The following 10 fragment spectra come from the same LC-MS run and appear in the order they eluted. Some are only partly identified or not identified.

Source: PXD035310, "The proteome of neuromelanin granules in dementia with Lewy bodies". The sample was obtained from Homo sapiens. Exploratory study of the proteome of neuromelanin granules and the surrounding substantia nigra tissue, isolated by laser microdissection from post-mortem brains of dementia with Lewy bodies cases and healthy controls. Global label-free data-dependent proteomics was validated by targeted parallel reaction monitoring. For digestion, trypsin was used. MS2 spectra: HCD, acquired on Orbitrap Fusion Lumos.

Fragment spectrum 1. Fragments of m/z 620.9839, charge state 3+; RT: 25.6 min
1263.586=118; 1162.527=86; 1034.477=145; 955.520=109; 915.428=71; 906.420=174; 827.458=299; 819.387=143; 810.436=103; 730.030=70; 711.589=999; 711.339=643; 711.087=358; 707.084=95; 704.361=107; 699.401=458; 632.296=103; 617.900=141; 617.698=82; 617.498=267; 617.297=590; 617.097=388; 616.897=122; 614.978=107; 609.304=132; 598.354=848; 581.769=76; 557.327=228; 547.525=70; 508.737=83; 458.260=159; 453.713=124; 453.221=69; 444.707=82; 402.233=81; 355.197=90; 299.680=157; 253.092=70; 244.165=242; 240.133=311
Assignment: KTEVVM(ox)N(deam)SQQTPVGTPK
Confidence in the match: 99%
Competing matches: -
Modified residues: oxidation on M6 and deamidation on N7
Mass error: -0.0 ppm
Explained intensity: 48%
Protein's organism: Homo sapiens
Ions assigned:
244.165 y2
299.680 y6(2+)
355.197 TPVG internal
402.233 y4
444.707 b8-H2O(2+)
453.713 b8(2+)
458.260 b4
508.737 b9-H2O(2+)
557.327 b5
581.769 b10(2+)
598.354 y6
614.978 precursor-H2O(3+)
632.296 b11(2+)
699.401 y7
704.361 b6
810.436 y8-NH3
819.387 b7
827.458 y8
906.420 b8
955.520 y9
1034.477 b9
1162.527 b10
1263.586 b11

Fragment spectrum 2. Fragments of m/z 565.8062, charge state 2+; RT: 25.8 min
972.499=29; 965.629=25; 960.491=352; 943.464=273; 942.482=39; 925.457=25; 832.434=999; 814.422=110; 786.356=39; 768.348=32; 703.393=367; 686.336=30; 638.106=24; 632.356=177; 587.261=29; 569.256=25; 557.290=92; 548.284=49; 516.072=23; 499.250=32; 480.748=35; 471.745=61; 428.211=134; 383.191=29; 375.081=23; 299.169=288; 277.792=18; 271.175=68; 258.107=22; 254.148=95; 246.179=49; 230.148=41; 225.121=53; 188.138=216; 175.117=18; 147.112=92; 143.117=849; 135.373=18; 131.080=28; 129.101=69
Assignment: (cam)-IQEAGTEVVK
Confidence in the match: 85%
Competing matches: -
Modified residues: carbamidomethylation on the N-terminus
Mass error: -0.0 ppm
Explained intensity: 84%
Protein's organism: Homo sapiens
Ions assigned:
129.101 y1-H2O
143.117 a1
147.112 y1
246.179 y2
258.107 QE internal
271.175 a2
299.169 b2
428.211 b3
471.745 y9-H2O(2+)
480.748 y9(2+)
499.250 b4
557.290 precursor-NH3(2+)
632.356 y6
703.393 y7
768.348 b7-H2O
786.356 b7
814.422 y8-H2O
832.434 y8
942.482 y9-H2O
943.464 y9-NH3
960.491 y9

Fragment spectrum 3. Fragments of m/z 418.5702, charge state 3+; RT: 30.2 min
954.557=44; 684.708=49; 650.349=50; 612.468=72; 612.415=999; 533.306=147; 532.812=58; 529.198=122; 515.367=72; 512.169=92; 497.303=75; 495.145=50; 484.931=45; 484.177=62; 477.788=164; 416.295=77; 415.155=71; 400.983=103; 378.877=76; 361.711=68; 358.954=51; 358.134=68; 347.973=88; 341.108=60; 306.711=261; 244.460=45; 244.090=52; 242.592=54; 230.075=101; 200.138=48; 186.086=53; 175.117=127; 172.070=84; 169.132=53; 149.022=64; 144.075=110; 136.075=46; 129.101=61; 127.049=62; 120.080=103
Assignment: (cam)-GGQDNIPVLKR
Confidence in the match: 75%
Competing matches: -
Ions assigned:
144.075 a2
172.070 b2
175.117 y1
186.086 GQ internal
200.138 y3-NH3(2+)
230.075 DN internal
244.090 QD internal
306.711 y5(2+)
358.134 QDN internal
415.155 b4
416.295 y3
477.788 y8(2+)
512.169 b5-NH3
515.367 y4
529.198 b5
532.812 y9-H2O(2+)
533.306 y9-NH3(2+)
612.415 y5
954.557 y8

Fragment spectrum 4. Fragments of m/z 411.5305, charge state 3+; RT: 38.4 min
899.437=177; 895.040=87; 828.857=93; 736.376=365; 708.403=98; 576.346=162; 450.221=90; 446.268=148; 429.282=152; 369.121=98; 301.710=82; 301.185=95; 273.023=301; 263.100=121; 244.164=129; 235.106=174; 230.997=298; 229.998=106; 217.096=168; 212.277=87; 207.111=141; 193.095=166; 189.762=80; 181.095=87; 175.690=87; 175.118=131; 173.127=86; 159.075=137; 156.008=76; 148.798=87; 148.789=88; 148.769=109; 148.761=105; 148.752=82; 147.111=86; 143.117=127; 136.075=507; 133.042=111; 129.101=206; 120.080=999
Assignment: FDAYC(cam)FK(cam)PK
Confidence in the match: 75%
Competing matches: -
Ions assigned:
120.080 imm F
129.101 y1-H2O
133.042 imm C(cam)
136.075 imm Y
147.111 y1
235.106 a2
244.164 y2
263.100 b2
429.282 y3
450.221 y6(2+)
576.346 y4
736.376 y5
899.437 y6

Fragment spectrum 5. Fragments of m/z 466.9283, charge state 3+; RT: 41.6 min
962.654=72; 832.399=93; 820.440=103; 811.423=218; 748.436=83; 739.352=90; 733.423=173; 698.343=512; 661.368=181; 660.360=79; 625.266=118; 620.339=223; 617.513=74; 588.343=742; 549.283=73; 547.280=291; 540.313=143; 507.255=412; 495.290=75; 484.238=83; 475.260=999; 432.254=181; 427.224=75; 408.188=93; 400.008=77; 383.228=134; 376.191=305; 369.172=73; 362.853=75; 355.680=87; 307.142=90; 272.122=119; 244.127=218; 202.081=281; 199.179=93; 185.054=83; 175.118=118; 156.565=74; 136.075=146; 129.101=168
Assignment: (cam)-DVKPSNILVNSR
Confidence in the match: 55%
Competing matches: D(cam)VKPSNILVNSR, probability 15%
Ions assigned for the first candidate:
175.118 y1
202.081 SN internal
244.127 a2
272.122 b2
376.191 y3
427.224 KPSN internal
475.260 y4
588.343 y5
698.343 b6
811.423 b7

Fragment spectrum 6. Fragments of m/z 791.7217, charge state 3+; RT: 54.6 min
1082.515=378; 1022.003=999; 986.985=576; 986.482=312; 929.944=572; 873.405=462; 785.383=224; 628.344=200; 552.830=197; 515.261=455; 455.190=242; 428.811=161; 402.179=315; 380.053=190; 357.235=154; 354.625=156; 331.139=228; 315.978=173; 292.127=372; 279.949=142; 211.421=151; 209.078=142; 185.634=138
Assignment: (cam)-LC(cam)ALLYGDAEKPAESGGSQPPR
Confidence in the match: 35%
Competing matches: -
Ions assigned:
331.139 b2
402.179 b3
515.261 b4
628.344 b5
785.383 y8
873.405 y17(2+)
929.944 y18(2+)
986.482 y19(2+)
986.985 y19(2+) M+1
1022.003 y20(2+)
1082.515 y11

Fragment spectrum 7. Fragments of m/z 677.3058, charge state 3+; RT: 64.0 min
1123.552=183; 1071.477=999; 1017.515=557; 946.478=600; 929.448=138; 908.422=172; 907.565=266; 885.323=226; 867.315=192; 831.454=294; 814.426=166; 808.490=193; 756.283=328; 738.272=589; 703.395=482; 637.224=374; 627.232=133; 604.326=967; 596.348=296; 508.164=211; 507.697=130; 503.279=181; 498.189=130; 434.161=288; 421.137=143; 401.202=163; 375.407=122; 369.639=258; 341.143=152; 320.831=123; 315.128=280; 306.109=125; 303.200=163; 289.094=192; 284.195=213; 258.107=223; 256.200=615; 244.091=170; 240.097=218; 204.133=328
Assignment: (cam)-M(ox)TDSFTEQADQVTAEVGK
Confidence in the match: 70%
Competing matches: -
Ions assigned:
204.133 y2
240.097 EQ-H2O internal
244.091 DQ internal
258.107 EQ internal
303.200 y3
306.109 b2
315.128 QAD internal
401.202 VTAE internal
421.137 b3
503.279 y5
508.164 b4
604.326 y6
637.224 b5-H2O
703.395 y7
738.272 b6-H2O
756.283 b6
814.426 y8-NH3
831.454 y8
867.315 b7-H2O
885.323 b7
929.448 y9-NH3
946.478 y9
1017.515 y10

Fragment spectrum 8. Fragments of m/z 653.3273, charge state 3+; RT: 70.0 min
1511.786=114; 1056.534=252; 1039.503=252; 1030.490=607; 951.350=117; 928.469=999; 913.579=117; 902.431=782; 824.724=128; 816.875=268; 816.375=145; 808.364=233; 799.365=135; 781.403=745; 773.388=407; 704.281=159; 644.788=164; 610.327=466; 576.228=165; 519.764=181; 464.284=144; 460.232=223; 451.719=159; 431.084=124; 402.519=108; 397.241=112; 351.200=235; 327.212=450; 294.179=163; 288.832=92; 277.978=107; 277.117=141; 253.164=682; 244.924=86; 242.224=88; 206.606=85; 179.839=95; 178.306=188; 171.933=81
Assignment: (cam)-IRPGEYEQFESTIGFK
Confidence in the match: 70%
Competing matches: -
Ions assigned:
277.117 FE internal
294.179 y2
327.212 b2
351.200 y3
451.719 b7(2+)
464.284 y4
519.764 y9-H2O(2+)
576.228 PGEYE internal
610.327 b5
704.281 PGEYEQ internal
773.388 b6
781.403 y7
816.375 y14(2+)
816.875 y14(2+) M+1
902.431 b7
928.469 y8
1030.490 b8
1039.503 y9-NH3
1056.534 y9

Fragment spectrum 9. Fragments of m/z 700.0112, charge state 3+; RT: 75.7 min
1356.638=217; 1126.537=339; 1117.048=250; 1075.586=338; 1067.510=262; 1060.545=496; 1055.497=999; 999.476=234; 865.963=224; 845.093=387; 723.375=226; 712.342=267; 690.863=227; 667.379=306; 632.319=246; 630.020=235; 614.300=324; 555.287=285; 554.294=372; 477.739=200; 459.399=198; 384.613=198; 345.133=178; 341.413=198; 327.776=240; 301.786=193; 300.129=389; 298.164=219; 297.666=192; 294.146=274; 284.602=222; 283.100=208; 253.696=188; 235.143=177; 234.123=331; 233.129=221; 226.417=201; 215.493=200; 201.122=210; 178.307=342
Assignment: NGQLAASVETAGDSELFLM(ox)K at M+1
Confidence in the match: 90%
Competing matches: -
Modified residues: oxidation on M19
Explained intensity: 36%
Protein's organism: Homo sapiens
Ions assigned:
283.100 b3-NH3
294.146 y2
300.129 b3
554.294 y4
555.287 b6
614.300 y11(2+)
667.379 y5
723.375 b8-H2O
1055.497 y9
1126.537 y10
1356.638 y12

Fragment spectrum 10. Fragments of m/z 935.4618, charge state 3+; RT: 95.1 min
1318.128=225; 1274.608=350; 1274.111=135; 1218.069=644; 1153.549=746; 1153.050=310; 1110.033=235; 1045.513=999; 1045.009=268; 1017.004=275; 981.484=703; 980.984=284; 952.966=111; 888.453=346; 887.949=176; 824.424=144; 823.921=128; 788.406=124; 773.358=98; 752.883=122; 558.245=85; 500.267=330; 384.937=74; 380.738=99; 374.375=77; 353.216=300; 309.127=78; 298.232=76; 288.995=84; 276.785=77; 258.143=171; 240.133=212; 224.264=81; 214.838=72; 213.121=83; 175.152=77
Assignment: (cam)-LSLESEGAGEGAAASPELSALEEAFRR
Confidence in the match: 40%
Competing matches: -
Ions assigned:
240.133 b2-H2O
258.143 b2
353.216 b3-H2O
500.267 b4
752.883 y13(2+)
773.358 b7
788.406 y14(2+)
823.921 y15(2+)
824.424 y15(2+) M+1
887.949 y17(2+)
888.453 y17(2+) M+1
980.984 y19(2+)
1045.009 y21(2+)
1153.050 y23(2+)
1153.549 y23(2+) M+1
1274.111 y25(2+)
1274.608 y25(2+) M+1